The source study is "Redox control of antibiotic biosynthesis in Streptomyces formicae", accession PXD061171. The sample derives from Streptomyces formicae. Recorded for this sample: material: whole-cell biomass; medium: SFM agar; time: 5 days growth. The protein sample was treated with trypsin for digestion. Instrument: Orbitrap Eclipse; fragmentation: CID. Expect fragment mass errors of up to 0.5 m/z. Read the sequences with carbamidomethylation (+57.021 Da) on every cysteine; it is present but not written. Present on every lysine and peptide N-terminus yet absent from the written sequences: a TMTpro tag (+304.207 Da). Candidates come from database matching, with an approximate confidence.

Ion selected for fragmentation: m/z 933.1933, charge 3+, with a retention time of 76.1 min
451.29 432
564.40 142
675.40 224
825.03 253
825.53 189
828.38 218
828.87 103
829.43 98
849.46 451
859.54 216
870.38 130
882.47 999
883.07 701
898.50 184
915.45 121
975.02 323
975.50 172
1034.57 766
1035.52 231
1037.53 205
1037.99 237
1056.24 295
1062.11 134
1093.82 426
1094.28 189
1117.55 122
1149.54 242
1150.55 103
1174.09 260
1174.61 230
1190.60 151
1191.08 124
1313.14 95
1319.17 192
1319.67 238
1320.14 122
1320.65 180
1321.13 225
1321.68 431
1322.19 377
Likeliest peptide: IAADLAAQTGKDGQPWDK
Probability correct: 90%
Modified residues: only the fixed ones
Elemental formula: C106[13C]21H204N26[15N]6O37
Precursor mass error: -0.4 ppm
Share of listed intensity explained: 47%
Taxon: Streptomyces formicae
Peak identities: 451.29 = y1+, 849.46 = y4+, 1034.57 = y6+, 1149.54 = y7+, 870.38 = y10++, 1062.11 = y14++, 1190.60 = y17++, 675.40 = b4+, 859.54 = b6+, 825.03 = b11++, 882.47 = b12++, 975.02 = b14++, 1174.09 = b17++, 1035.52 = y6+ isotope, 1150.55 = y7+ isotope